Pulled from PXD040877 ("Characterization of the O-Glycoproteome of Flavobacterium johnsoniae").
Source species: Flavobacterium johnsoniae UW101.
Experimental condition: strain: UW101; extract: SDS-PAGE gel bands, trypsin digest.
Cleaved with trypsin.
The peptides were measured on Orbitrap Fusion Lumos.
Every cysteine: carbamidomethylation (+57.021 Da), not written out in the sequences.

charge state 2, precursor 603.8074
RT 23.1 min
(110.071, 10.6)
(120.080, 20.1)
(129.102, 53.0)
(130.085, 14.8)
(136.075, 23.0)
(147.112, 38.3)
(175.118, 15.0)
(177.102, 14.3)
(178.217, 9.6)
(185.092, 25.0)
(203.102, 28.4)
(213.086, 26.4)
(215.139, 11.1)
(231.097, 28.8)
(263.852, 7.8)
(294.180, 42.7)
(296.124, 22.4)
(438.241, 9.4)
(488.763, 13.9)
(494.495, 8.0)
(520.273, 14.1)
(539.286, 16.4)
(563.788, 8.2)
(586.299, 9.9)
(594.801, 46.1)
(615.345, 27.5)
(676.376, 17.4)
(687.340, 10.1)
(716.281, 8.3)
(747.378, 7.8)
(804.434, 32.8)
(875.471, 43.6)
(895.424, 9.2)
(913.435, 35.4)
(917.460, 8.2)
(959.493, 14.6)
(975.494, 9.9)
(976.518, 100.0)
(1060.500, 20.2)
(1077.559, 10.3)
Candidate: (+42.01)-STTAQRPEFK
Est. probability: 99%
Monoisotopic mass: 1205.6041 Da | Precursor error: -3.2 ppm | Explained intensity: 74% | Backbone bonds with an ion: 8 of 9 | Stretches of unproven order: P7-E8
Peak labels:
* 120.080 = Imm-F
* 129.102 = y1-H2O
* 130.085 = y1-NH3
* 147.112 = y1
* 203.102 = a2
* 213.086 = b2-H2O
* 231.097 = b2
* 294.180 = y2
* 438.241 = y7^2
* 488.763 = y8^2
* 520.273 = y4
* 539.286 = y9^2
* 594.801 = parent-H2O^2
* 676.376 = y5
* 687.340 = b6
* 804.434 = y6
* 875.471 = y7
* 895.424 = b8-H2O
* 913.435 = b8
* 959.493 = y8-NH3
* 976.518 = y8
* 1060.500 = b9
* 1077.559 = y9